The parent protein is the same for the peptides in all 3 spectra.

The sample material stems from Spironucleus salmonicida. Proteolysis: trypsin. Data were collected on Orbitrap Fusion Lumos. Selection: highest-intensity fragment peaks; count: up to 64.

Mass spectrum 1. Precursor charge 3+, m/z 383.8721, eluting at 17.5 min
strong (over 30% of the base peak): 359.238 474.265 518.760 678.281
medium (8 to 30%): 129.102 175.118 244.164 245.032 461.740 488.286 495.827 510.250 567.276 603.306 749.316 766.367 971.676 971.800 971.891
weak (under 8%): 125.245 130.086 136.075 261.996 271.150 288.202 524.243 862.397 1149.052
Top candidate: LNRYEDAIR
Chance of being right: 0.99
Competing matches: nothing close
Peak annotations:
136.075 Imm-Y
175.118 y1
271.150 NR internal
288.202 y2
359.238 y3
461.740 y7++
474.265 y4
510.250 y8-NH3++
518.760 y8++
603.306 y5
766.367 y6
862.397 b7

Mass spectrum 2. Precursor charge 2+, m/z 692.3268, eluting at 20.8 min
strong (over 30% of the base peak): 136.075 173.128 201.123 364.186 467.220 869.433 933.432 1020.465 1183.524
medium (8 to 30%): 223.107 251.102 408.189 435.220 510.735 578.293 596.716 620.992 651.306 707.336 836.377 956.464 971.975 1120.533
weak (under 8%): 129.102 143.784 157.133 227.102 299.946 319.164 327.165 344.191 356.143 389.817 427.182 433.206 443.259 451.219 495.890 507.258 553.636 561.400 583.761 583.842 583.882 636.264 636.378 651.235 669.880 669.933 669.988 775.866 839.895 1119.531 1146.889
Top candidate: SIYSPEEAVNM(ox)K
Chance of being right: 0.99
Competing matches: nothing close
Peak annotations:
129.102 y1-H2O
136.075 Imm-Y
173.128 a2
201.123 b2
223.107 YS-CO internal
227.102 PE internal
251.102 YS internal
344.191 y3-CH4SO
356.143 PEE internal
364.186 b3
408.189 y3
427.182 PEEA internal
433.206 b4-H2O
435.220 y8-CH4SO++
443.259 y4-CH4SO
451.219 b4
467.220 y8++
507.258 y4
510.735 y9++
578.293 y5
707.336 y6
836.377 y7
869.433 y8-CH4SO
933.432 y8
956.464 y9-CH4SO
1020.465 y9
1119.531 y10-CH4SO
1183.524 y10

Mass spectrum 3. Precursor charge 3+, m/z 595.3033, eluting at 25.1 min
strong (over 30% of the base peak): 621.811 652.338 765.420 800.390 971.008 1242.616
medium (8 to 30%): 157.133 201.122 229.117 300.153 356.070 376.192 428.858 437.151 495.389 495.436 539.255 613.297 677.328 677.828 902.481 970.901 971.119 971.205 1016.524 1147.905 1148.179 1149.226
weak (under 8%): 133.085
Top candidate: AIDIEPENHILYSNR
Chance of being right: 0.99
Competing matches: nothing close
Peak annotations:
157.133 a2
201.122 ID-CO internal
229.117 ID internal
300.153 b3
376.192 y3
539.255 y4
613.297 y10-NH3++
621.811 y10++
652.338 y5
677.328 y11-H2O++
677.828 y11-H2O++ iso1
765.420 y6
800.390 y13++
902.481 y7
1016.524 y8
1242.616 y10

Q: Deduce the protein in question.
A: Stress-induced protein sti1 (SS50377_16779, V6LGQ7).

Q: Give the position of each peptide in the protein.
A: AIDIEPENHILYSNR (29-43), LNRYEDAIR (334-342), SIYSPEEAVNMK (374-385).

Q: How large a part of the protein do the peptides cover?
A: Of the 585 residues in the protein, the peptides cover 36, or 6%.